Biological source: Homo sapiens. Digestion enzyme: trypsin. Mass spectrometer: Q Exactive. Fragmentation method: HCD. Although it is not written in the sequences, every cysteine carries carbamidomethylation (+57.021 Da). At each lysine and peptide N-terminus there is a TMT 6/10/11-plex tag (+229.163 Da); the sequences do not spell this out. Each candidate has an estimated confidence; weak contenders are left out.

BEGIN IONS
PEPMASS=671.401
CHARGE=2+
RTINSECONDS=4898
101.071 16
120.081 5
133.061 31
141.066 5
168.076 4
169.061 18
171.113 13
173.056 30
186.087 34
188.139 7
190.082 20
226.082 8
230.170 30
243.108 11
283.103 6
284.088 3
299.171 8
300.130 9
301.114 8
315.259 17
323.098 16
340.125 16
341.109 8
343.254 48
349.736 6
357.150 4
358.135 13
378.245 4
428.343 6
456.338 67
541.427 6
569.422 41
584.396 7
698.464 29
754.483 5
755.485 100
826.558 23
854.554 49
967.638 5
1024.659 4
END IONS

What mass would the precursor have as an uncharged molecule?
It comes to 1340.787 Da, via (m/z − 1.00728) × 2.

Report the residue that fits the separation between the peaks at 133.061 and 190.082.
Peak-to-peak difference 57.021; matches glycine (G), residue mass 57.021.

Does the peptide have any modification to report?
Negative.

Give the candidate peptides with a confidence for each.
  ILIEGVLGQGN | 0.99

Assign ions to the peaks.
ion	m/z
y1	133.061
y2	190.082
b1	343.254
b2	456.338
b3	569.422
b4	698.464
b5	755.485
b6	854.554
b7	967.638
b8	1024.659
y2-NH3	173.056
y3-H2O	300.130
y3-NH3	301.114
y4-H2O	357.150
y4-NH3	358.135
a1	315.259
a2	428.343
a3	541.427
a6	826.558
internal-LG	171.113
internal-GQ	186.087
internal-GQG	243.108
internal-LGQ	299.171
imm(Q)	101.071
intact tag	230.170

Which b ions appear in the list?
b1, b2, b3, b4, b5, b6, b7 and b8.

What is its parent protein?
MAM domain-containing protein 2 (MAMDC2, Q7Z304), residues 141 to 151.